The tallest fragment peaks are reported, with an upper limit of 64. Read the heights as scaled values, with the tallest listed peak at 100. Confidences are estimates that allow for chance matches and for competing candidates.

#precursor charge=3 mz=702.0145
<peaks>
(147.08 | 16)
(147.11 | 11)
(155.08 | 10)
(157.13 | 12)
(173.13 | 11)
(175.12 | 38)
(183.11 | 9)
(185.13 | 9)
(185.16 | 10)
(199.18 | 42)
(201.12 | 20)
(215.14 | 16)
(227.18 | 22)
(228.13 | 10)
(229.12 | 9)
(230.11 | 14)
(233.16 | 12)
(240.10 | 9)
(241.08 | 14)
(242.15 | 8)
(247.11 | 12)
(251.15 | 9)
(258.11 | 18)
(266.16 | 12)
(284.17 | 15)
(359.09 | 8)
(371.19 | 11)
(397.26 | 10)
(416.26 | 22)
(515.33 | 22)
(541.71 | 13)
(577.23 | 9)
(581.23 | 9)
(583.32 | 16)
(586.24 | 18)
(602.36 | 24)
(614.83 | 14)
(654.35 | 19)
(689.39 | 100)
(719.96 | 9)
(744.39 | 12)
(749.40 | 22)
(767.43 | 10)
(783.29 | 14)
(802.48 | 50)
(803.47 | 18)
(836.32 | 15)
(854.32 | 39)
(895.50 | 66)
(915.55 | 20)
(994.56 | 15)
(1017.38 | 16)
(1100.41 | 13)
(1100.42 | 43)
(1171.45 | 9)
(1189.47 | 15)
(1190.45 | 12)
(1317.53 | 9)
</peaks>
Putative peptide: EQDHASDAYTALLSSVLQR - 99%
Precursor mass error: -0.8 ppm; Matched intensity: 60%; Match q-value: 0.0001; Source protein: DNA polymerase epsilon catalytic subunit A (POLE, Q07864); Protein positions: 179-197; Protein's organism: Homo sapiens; Stretches of unproven order: E1-Q2, D3-A5, S6-D7, T10-A11, L17-Q18
What each peak is:
<peaks>
(147.08 | 16) [n/a]
(147.11 | 11) [n/a]
(155.08 | 10) [n/a]
(157.13 | 12) [int(AL-CO)]
(173.13 | 11) [int(LS-CO)]
(175.12 | 38) [y1]
(183.11 | 9) [int(LS-H2O)]
(185.13 | 9) [int(AL)]
(185.16 | 10) [n/a]
(199.18 | 42) [int(LL-CO)]
(201.12 | 20) [int(LS)]
(215.14 | 16) [n/a]
(227.18 | 22) [int(LL)]
(228.13 | 10) [n/a]
(229.12 | 9) [n/a]
(230.11 | 14) [a2]
(233.16 | 12) [n/a]
(240.10 | 9) [b2-H2O]
(241.08 | 14) [b2-NH3]
(242.15 | 8) [int(LQ)]
(247.11 | 12) [n/a]
(251.15 | 9) [n/a]
(258.11 | 18) [b2]
(266.16 | 12) [n/a]
(284.17 | 15) [n/a]
(359.09 | 8) [n/a]
(371.19 | 11) [n/a]
(397.26 | 10) [n/a]
(416.26 | 22) [y3]
(515.33 | 22) [y4]
(541.71 | 13) [n/a]
(577.23 | 9) [n/a]
(581.23 | 9) [b5]
(583.32 | 16) [n/a]
(586.24 | 18) [b11-H2O²⁺]
(602.36 | 24) [y5]
(614.83 | 14) [n/a]
(654.35 | 19) [n/a]
(689.39 | 100) [y6]
(719.96 | 9) [n/a]
(744.39 | 12) [n/a]
(749.40 | 22) [n/a]
(767.43 | 10) [n/a]
(783.29 | 14) [b7]
(802.48 | 50) [y7]
(803.47 | 18) [n/a]
(836.32 | 15) [b8-H2O]
(854.32 | 39) [b8]
(895.50 | 66) [n/a]
(915.55 | 20) [y8]
(994.56 | 15) [n/a]
(1017.38 | 16) [b9]
(1100.41 | 13) [n/a]
(1100.42 | 43) [b10-H2O]
(1171.45 | 9) [b11-H2O]
(1189.47 | 15) [b11]
(1190.45 | 12) [n/a]
(1317.53 | 9) [n/a]
</peaks>

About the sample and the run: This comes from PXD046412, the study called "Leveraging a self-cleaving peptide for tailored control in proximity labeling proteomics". Biological source: Homo sapiens. Sample conditions: material: cells; extract: streptavidin pull-down of biotinylated proteins. Protein cleavage by trypsin. The instrument used was Q Exactive HF. Fragment m/z values are singly charged equivalents where a charge could be assigned, and as recorded otherwise.